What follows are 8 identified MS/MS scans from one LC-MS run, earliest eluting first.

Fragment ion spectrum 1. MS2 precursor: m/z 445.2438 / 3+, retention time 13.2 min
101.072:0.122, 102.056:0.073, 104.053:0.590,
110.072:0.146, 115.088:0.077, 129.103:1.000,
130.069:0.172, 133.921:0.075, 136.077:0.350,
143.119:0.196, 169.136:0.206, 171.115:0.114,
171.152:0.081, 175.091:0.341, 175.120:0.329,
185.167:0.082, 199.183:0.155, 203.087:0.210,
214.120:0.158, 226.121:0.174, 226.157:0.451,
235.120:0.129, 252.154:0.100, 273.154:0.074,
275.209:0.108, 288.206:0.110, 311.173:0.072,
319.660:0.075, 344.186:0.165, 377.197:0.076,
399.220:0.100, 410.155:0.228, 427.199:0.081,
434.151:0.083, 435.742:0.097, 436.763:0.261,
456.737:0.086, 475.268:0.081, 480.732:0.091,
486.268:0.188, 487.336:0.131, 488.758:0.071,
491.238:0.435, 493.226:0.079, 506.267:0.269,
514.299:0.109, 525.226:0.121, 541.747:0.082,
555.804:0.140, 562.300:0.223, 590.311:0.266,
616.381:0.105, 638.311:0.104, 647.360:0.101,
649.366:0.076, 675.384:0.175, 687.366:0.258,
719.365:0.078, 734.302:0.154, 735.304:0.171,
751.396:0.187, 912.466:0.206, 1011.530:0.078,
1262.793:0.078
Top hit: VKNYAAPVNAMR
Estimated probability: 0.90
Mods: none
Peak annotations: 104.053 -> M immonium | 136.077 -> Y immonium | 175.120 -> y(1) | 311.173 -> int. PVN | 344.186 -> y(6)^2 | 377.197 -> y(3) | 491.238 -> y(4) | 506.267 -> b(10)-NH3^2 | 590.311 -> y(5) | 647.360 -> b(6) | 687.366 -> y(6) | 1011.530 -> b(10)-NH3

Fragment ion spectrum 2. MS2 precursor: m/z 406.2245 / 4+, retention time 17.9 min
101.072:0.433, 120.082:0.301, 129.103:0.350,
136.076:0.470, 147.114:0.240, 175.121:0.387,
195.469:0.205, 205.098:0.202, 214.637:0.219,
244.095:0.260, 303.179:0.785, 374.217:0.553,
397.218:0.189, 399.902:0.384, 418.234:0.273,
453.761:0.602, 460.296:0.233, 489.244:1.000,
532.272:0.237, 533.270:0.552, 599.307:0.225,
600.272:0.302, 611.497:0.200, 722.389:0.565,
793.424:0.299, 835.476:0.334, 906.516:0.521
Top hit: KHDLEVIAVQDAAGR
Estimated probability: 0.99
Mods: none
Peak annotations: 101.072 -> Q immonium | 175.121 -> y(1) | 244.095 -> int. QD | 303.179 -> y(3) | 374.217 -> y(4) | 418.234 -> b(7)^2 | 453.761 -> b(8)^2 | 489.244 -> y(5) | 600.272 -> y(6)-NH3 | 722.389 -> b(6) | 835.476 -> b(7) | 906.516 -> b(8)

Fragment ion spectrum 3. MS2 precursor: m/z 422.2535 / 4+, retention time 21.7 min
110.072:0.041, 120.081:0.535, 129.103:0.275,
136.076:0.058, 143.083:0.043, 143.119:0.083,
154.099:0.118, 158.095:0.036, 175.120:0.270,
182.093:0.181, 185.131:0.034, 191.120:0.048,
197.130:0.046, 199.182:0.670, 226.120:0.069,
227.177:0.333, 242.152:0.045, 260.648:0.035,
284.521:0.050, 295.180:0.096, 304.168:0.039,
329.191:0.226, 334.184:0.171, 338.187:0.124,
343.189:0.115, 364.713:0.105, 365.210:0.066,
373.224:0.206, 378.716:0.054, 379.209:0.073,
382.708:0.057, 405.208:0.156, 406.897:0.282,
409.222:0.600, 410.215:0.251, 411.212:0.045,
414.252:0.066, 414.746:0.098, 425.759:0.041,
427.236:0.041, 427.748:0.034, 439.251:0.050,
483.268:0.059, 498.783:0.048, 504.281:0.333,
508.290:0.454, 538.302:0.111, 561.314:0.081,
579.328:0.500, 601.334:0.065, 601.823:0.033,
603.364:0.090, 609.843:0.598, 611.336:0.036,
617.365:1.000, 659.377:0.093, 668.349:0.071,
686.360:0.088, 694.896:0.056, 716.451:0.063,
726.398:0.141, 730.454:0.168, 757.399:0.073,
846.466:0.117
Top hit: LLAAVPGVHALRDPTR
Estimated probability: 0.99
Mods: none
Peak annotations: 110.072 -> H immonium | 158.095 -> y(1)-NH3 | 175.120 -> y(1) | 199.182 -> a(2) | 227.177 -> b(2) | 242.152 -> int. AAV | 373.224 -> y(3) | 406.897 -> y(11)^3 | 483.268 -> y(8)^2 | 561.314 -> y(10)^2 | 601.334 -> y(11)-NH3^2 | 609.843 -> y(11)^2 | 659.377 -> y(12)^2 | 694.896 -> y(13)^2

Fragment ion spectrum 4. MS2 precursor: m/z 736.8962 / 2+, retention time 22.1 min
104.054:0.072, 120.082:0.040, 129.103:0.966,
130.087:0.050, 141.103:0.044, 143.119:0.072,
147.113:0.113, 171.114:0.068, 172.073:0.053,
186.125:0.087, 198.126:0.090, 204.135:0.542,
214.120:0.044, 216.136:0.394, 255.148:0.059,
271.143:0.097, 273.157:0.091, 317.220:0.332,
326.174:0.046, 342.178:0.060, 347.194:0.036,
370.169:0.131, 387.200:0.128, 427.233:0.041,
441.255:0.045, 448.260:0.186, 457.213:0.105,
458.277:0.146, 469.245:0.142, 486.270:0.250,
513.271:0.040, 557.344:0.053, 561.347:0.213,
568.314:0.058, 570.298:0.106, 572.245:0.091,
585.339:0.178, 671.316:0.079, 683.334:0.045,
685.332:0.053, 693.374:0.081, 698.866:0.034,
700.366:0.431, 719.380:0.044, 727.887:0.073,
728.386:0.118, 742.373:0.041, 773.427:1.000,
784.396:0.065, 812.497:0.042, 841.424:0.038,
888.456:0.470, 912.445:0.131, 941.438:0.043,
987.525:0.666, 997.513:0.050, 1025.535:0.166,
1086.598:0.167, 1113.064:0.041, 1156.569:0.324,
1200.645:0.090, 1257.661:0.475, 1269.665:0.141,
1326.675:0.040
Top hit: SKGNVVDPDLMIGK
Estimated probability: 0.99
Mods: none
Peak annotations: 104.054 -> M immonium | 129.103 -> y(1)-H2O | 130.087 -> y(1)-NH3 | 143.119 -> int. IG-CO | 147.113 -> y(1) | 171.114 -> int. IG | 172.073 -> int. GN | 186.125 -> y(2)-H2O | 198.126 -> b(2)-H2O | 204.135 -> y(2) | 214.120 -> int. NV | 216.136 -> b(2) | 255.148 -> b(3)-H2O | 271.143 -> int. GNV | 273.157 -> b(3) | 317.220 -> y(3) | 326.174 -> int. PDL | 342.178 -> b(7)-NH3^2 | 370.169 -> b(4)-NH3 | 387.200 -> b(4) | 448.260 -> y(4) | 457.213 -> int. PDLM | 458.277 -> a(5) | 469.245 -> b(5)-NH3 | 486.270 -> b(5) | 513.271 -> b(10)^2 | 557.344 -> a(6) | 561.347 -> y(5) | 568.314 -> b(6)-NH3 | 570.298 -> int. PDLMI | 585.339 -> b(6) | 683.334 -> b(7)-NH3 | 693.374 -> y(13)^2 | 700.366 -> b(7) | 727.887 -> precursor-H2O^2 | 728.386 -> precursor-NH3^2 | 773.427 -> y(7) | 888.456 -> y(8) | 912.445 -> b(9) | 987.525 -> y(9) | 1025.535 -> b(10) | 1086.598 -> y(10) | 1156.569 -> b(11) | 1200.645 -> y(11) | 1257.661 -> y(12) | 1269.665 -> b(12) | 1326.675 -> b(13)

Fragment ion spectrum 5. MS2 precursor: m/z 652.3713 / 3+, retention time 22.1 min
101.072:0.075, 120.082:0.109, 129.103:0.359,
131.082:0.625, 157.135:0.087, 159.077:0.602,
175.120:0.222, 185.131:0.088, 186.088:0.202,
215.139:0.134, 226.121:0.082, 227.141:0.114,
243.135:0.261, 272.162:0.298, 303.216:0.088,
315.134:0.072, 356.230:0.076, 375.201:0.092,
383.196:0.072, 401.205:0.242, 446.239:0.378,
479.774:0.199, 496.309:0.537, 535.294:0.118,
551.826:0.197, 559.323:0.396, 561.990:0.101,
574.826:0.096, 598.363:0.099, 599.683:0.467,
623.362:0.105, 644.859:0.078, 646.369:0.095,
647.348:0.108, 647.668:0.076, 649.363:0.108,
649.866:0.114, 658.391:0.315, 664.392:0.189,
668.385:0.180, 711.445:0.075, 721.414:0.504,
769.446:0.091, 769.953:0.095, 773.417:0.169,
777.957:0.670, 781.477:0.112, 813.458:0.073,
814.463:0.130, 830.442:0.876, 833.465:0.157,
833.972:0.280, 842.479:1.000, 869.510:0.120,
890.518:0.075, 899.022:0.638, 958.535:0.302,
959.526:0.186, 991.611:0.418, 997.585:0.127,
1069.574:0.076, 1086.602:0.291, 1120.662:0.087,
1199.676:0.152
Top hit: SALELNKIQKGDVLAAER
Estimated probability: 0.99
Mods: none
Peak annotations: 101.072 -> Q immonium | 131.082 -> a(2) | 157.135 -> int. AL-CO | 159.077 -> b(2) | 175.120 -> y(1) | 185.131 -> int. AL | 215.139 -> int. LE-CO | 243.135 -> int. LE | 272.162 -> b(3) | 356.230 -> int. LNK | 375.201 -> y(3) | 383.196 -> b(4)-H2O | 401.205 -> b(4) | 446.239 -> y(4) | 479.774 -> y(9)^2 | 535.294 -> y(10)-NH3^2 | 559.323 -> y(5) | 561.990 -> y(15)^3 | 599.683 -> y(16)^3 | 623.362 -> y(17)^3 | 646.369 -> precursor-H2O^3 | 649.363 -> b(12)^2 | 649.866 -> b(12)^2 M+1 | 658.391 -> y(6) | 664.392 -> y(12)^2 | 721.414 -> y(13)^2 | 769.446 -> y(14)-NH3^2 | 769.953 -> y(14)-NH3^2 M+1 | 773.417 -> y(7) | 777.957 -> y(14)^2 | 830.442 -> y(8) | 833.465 -> y(15)-H2O^2 | 833.972 -> y(15)-NH3^2 | 842.479 -> y(15)^2 | 869.510 -> b(8) | 899.022 -> y(16)^2 | 958.535 -> y(9) | 1069.574 -> y(10)-NH3 | 1086.602 -> y(10) | 1199.676 -> y(11)

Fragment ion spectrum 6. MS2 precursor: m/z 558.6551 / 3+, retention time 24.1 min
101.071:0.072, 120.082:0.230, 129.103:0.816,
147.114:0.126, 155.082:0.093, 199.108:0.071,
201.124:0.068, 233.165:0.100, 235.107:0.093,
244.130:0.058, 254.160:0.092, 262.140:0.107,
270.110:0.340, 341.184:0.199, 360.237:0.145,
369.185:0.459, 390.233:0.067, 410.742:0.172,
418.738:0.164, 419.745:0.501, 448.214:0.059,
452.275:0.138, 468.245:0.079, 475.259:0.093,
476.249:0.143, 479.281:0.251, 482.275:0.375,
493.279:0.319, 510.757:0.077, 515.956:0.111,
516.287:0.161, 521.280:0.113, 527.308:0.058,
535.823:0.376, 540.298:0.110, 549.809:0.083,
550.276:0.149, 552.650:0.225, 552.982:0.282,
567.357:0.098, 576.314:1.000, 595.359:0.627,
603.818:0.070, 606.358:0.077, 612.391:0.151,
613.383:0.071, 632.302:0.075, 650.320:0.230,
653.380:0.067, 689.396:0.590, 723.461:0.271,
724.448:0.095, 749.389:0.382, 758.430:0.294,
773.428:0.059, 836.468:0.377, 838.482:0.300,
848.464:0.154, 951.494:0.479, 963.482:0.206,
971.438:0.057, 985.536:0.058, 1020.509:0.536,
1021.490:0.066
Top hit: RPDILKDFITDRGK
Estimated probability: 0.99
Mods: none
Peak annotations: 120.082 -> F immonium | 129.103 -> y(1)-H2O | 147.114 -> y(1) | 244.130 -> int. KD | 254.160 -> b(2) | 360.237 -> y(3) | 369.185 -> b(3) | 410.742 -> b(7)-H2O^2 | 418.738 -> y(7)^2 | 419.745 -> b(7)^2 | 475.259 -> y(4) | 476.249 -> y(8)^2 | 482.275 -> b(4) | 493.279 -> b(8)^2 | 540.298 -> y(9)^2 | 552.650 -> precursor-H2O^3 | 552.982 -> precursor-NH3^3 | 567.357 -> int. PDILK | 576.314 -> y(5) | 595.359 -> b(5) | 653.380 -> y(11)^2 | 689.396 -> y(6) | 723.461 -> b(6) | 836.468 -> y(7) | 838.482 -> b(7) | 951.494 -> y(8) | 985.536 -> b(8)

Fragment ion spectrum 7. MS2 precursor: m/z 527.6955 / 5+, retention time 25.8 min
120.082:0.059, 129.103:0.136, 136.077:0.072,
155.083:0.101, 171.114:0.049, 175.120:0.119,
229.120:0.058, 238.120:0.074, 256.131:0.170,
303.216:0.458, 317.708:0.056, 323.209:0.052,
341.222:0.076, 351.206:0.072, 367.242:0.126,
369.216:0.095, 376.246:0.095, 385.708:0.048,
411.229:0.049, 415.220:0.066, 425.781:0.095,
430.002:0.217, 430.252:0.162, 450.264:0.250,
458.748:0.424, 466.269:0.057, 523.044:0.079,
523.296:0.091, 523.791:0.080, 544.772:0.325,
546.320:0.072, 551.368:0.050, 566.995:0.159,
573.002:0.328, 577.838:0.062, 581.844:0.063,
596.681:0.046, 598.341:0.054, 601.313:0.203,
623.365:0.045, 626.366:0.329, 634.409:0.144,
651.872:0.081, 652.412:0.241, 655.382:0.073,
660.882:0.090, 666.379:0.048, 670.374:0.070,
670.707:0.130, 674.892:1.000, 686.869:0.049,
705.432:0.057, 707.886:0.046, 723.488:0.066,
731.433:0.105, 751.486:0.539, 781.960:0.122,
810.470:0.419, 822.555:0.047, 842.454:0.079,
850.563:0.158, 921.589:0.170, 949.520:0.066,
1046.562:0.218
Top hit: AGHKPLFLLGGATGLIGDPSGKDKER
Estimated probability: 0.90
Mods: none
Peak annotations: 120.082 -> F immonium | 175.120 -> y(1) | 458.748 -> y(8)^2 | 544.772 -> y(10)^2 | 546.320 -> b(11)^2 | 581.844 -> b(12)^2 | 601.313 -> y(11)^2 | 623.365 -> b(13)-H2O^2 | 651.872 -> b(14)-H2O^2 | 660.882 -> b(14)^2

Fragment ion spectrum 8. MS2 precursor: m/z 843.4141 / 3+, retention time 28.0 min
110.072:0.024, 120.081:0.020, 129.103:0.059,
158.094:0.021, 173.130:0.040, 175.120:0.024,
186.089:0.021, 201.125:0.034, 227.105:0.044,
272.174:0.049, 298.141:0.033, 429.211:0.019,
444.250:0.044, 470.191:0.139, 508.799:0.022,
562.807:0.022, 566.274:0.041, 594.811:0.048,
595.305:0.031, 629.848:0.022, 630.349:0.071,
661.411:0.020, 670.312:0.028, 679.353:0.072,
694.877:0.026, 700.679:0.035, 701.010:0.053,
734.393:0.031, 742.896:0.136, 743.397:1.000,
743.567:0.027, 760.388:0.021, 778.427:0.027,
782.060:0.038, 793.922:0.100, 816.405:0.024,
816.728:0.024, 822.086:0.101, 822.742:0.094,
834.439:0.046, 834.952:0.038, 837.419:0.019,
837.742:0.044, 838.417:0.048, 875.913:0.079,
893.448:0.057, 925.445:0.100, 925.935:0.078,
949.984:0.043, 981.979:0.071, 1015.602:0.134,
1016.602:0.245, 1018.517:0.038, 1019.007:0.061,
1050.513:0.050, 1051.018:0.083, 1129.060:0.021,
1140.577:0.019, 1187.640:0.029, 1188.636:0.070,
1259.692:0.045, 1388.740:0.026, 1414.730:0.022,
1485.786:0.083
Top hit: NASGVHLVGEFNDWDVAAAPM[+15.9949]RR
Estimated probability: 0.90
Mods: oxidation on M21
Peak annotations: 110.072 -> H immonium | 120.081 -> F immonium | 158.094 -> a(2) | 175.120 -> y(1) | 186.089 -> b(2) | 429.211 -> b(5) | 444.250 -> y(8)^2 | 562.807 -> y(10)-CH4SO^2 | 566.274 -> b(6) | 594.811 -> y(10)^2 | 679.353 -> b(7) | 778.427 -> b(8) | 822.086 -> precursor-CH4SO^3 | 837.419 -> precursor-H2O^3 | 837.742 -> precursor-NH3^3 | 875.913 -> y(15)^2 | 893.448 -> y(16)-CH4SO^2 | 925.445 -> y(16)^2 | 949.984 -> y(17)-CH4SO^2 | 981.979 -> y(17)^2 | 1018.517 -> y(18)-CH4SO^2 | 1050.513 -> y(18)^2 | 1051.018 -> y(18)^2 M+1

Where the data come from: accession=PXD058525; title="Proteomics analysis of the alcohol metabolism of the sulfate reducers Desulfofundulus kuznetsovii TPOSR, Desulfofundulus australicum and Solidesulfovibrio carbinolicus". Sample details: material: cells; genotype: wild type; treatment: electron donor: ethanol; dose: 20 mM; medium: sulfate basal medium with cobalt and vitamin B12; time: mid-exponential phase. Enzymatic digestion was performed using trypsin. The mass spectrometer used was Orbitrap Exploris 480, with HCD as the fragmentation method.